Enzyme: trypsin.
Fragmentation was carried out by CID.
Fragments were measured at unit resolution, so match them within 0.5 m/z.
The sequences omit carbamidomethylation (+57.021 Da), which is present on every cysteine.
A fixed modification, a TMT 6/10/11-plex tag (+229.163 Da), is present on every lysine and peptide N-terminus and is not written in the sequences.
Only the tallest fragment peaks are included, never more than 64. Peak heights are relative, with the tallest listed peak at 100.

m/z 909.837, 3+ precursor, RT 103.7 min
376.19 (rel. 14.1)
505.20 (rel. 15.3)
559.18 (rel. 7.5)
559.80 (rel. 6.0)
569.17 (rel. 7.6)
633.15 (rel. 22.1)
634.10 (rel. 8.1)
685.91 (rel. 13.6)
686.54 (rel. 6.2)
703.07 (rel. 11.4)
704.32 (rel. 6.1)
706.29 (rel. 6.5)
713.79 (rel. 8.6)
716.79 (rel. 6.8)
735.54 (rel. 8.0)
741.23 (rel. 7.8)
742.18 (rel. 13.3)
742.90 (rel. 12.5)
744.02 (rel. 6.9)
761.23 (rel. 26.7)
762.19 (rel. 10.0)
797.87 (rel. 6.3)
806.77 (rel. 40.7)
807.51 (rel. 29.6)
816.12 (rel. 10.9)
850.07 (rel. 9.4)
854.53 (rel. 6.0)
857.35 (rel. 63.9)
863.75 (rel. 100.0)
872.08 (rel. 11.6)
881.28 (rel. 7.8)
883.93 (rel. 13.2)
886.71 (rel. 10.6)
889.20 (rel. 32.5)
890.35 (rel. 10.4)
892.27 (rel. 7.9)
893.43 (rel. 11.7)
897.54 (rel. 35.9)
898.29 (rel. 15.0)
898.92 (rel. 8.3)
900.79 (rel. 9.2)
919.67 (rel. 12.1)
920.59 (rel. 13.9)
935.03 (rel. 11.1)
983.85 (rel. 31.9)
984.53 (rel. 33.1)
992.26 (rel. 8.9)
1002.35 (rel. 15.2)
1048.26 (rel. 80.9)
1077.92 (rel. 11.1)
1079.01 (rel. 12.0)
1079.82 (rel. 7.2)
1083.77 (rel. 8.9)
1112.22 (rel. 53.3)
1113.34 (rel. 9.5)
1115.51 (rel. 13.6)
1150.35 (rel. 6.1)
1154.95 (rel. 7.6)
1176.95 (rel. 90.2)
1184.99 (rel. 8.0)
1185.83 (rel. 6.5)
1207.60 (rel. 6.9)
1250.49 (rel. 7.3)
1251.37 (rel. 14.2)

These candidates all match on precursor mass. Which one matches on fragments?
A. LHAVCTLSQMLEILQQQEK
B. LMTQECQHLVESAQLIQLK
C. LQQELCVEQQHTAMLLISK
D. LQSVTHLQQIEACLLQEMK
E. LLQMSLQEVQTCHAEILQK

Candidate A: LHAVCTLSQMLEILQQQEK. Matches (b and y ions) = 16 for A, 6 for B, 5 for C, 6 for D and 4 for E.

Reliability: secure
Labelled peaks:
y(1): 376.19
y(2): 505.20
y(3): 633.15
y(3) iso1: 634.10
b(10) 2+: 685.91
b(11) 2+: 742.18
y(4): 761.23
y(4) iso1: 762.19
b(12)-H2O 2+: 797.87
b(12) 2+: 806.77
b(13) 2+: 863.75
y(5): 889.20
y(5) iso1: 890.35
b(15) 2+: 984.53
y(6): 1002.35
b(16) 2+: 1048.26
b(17) 2+: 1112.22
y(7): 1115.51
b(18) 2+: 1176.95